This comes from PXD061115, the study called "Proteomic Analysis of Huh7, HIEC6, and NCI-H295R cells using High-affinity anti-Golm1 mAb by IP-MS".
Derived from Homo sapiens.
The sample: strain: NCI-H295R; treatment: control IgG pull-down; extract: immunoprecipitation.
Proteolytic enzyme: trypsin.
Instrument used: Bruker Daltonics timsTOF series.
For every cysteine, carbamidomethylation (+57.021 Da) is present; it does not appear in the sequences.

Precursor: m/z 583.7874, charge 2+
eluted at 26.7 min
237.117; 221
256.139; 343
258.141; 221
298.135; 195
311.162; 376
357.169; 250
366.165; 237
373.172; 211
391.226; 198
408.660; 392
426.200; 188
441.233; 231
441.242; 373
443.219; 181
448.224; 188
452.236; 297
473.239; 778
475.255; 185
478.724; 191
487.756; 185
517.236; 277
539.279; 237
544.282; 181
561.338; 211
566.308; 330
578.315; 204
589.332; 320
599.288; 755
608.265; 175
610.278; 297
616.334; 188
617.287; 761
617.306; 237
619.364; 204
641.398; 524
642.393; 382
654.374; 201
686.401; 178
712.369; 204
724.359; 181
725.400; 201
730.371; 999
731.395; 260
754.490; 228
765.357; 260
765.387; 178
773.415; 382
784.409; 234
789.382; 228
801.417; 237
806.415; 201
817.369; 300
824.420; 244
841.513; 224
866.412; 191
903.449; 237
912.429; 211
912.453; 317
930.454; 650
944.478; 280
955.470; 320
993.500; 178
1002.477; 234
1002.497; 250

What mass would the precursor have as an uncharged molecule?
1165.560 Da, which is the difference m/z − 1.00728 multiplied by 2.

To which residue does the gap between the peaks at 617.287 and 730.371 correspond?
gap=113.084; residue=leucine or isoleucine (L/I); residue mass=113.084

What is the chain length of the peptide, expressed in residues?
Length: 10 residues.

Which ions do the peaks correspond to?
y3+ +EAF 366.165 | b2+ +EK 258.141 | b3+ +D 373.172 | b5+ +ML 617.287 | b6+ +L 730.371 | b7+ +A 801.417 | b8+ +E 930.454 | b5-H2O+ 599.288 | b6-H2O+ 712.369 | b8-H2O+ 912.453 | a7+ 773.415 | internal DMLL 473.239

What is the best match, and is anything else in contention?
EKDMLLAEAF [confident]